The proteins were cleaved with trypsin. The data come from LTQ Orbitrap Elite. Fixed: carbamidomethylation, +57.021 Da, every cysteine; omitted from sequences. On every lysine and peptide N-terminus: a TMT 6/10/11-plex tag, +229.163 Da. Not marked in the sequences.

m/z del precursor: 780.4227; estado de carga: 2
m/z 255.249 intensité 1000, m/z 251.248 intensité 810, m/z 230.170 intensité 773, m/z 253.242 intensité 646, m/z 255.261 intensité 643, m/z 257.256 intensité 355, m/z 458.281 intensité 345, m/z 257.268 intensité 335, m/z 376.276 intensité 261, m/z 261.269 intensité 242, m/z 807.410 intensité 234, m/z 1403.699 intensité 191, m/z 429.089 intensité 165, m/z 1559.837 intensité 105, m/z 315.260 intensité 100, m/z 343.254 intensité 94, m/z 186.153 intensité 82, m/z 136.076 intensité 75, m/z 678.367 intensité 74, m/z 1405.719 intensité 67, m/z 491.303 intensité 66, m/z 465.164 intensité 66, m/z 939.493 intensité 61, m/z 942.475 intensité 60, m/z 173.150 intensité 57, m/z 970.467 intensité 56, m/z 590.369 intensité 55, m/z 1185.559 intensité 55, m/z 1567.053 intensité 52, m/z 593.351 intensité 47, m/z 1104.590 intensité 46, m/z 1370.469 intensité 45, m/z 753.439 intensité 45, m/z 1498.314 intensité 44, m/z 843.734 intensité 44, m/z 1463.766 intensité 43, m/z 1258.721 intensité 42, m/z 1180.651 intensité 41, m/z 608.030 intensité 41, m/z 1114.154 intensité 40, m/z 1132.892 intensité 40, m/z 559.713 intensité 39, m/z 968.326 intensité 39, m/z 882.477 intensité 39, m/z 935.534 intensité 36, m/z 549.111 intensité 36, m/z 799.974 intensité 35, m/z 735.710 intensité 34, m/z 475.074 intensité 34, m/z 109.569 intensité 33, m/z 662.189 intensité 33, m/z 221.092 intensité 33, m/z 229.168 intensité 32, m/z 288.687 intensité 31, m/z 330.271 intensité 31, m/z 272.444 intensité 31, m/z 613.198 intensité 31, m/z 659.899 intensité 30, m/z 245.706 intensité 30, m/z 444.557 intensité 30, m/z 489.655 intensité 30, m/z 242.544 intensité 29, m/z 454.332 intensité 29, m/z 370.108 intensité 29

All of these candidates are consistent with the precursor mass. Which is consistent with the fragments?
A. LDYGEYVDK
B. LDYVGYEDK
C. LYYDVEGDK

Answer A: LDYGEYVDK.

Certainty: 99%
Marked peaks:
  136.076 immonium Y
  230.170 intact tag
  315.260 a1
  343.254 b1
  376.276 y1
  458.281 b2
  491.303 y2
  590.369 y3
  593.351 a3
  678.367 b4
  753.439 y4
  807.410 b5
  882.477 y5
  939.493 y6
  942.475 a6
  970.467 b6
  1559.837 prec